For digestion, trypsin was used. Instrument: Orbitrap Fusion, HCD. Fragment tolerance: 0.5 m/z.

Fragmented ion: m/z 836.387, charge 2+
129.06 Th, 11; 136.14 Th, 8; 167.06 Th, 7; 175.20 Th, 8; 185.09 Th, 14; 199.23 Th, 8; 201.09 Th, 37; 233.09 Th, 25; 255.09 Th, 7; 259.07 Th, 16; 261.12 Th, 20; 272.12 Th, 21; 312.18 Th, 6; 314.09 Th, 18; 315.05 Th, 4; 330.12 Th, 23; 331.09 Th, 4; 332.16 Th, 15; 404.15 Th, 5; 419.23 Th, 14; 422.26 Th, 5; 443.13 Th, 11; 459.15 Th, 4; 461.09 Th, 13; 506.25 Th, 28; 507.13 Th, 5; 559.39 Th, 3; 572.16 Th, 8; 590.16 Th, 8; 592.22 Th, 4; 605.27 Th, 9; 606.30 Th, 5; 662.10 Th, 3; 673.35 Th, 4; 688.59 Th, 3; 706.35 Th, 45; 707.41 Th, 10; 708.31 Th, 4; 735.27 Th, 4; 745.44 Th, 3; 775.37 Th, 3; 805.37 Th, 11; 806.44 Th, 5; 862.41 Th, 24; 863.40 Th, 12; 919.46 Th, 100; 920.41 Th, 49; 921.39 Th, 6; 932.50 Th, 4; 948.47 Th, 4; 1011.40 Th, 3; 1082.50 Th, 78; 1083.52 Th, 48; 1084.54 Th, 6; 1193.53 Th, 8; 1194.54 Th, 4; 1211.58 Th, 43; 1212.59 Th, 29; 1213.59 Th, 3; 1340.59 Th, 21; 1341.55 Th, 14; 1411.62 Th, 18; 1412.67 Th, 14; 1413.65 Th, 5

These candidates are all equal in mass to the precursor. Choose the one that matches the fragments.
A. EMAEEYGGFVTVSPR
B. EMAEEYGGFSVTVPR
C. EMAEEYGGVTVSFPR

Answer: C

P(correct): 99%
Interpreted peaks: 136.14 is Y immonium, 175.20 is y1, 233.09 is a2, 255.09 is y2-NH3, 261.12 is b2, 272.12 is y2, 314.09 is b3-H2O, 332.16 is b3, 419.23 is y3, 443.13 is b4-H2O, 461.09 is b4, 506.25 is y4, 507.13 is y4 iso1, 572.16 is b5-H2O, 590.16 is b5, 605.27 is y5, 706.35 is y6, 707.41 is y6 iso1, 735.27 is b6-H2O, 805.37 is y7, 806.44 is y7 iso1, 862.41 is y8, 863.40 is y8 iso1, 919.46 is y9, 920.41 is y9 iso1, 948.47 is b9-H2O, 1082.50 is y10, 1083.52 is y10 iso1, 1193.53 is y11-H2O, 1211.58 is y11, 1212.59 is y11 iso1, 1340.59 is y12, 1341.55 is y12 iso1, 1411.62 is y13, 1412.67 is y13 iso1